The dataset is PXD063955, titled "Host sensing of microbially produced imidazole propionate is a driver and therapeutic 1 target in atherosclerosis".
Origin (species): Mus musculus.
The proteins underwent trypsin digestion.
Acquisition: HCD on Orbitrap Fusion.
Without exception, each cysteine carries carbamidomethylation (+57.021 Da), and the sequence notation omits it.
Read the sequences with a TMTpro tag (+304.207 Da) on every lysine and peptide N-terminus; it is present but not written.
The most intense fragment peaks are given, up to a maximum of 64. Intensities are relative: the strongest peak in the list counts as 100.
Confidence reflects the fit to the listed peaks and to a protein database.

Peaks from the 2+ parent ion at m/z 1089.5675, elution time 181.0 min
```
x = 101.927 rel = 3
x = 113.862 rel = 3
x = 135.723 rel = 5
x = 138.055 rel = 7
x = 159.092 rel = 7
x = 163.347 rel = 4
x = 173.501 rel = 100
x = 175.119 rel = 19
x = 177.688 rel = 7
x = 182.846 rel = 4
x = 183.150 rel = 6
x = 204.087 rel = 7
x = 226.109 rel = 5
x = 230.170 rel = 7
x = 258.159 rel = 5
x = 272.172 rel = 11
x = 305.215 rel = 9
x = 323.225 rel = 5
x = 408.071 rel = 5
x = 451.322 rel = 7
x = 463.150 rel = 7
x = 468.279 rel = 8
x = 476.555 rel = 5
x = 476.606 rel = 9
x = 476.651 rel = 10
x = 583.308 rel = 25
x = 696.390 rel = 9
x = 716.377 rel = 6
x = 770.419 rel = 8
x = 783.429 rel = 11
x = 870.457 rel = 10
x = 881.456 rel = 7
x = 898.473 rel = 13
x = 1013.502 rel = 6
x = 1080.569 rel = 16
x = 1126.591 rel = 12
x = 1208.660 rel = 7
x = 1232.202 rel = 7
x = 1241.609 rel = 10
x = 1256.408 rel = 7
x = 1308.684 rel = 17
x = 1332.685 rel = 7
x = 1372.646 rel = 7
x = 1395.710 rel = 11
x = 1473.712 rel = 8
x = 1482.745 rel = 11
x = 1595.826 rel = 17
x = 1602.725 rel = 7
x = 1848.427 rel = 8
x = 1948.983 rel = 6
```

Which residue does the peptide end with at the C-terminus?
Arginine (R)

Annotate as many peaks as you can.
175.119 (y1), 1308.684 (y11), 1395.710 (y12), 1482.745 (y13), 1595.826 (y14), 468.279 (b1), 583.308 (b2), 696.390 (b3), 783.429 (b4), 870.457 (b5), 1208.660 (b8), 305.215 (intact tag)

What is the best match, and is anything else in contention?
YDLSSPIQTTSTLYER, 0.99

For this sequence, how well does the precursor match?
Expected m/z 1089.5661; deviation +1.3 ppm.

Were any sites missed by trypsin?
No missed cleavages.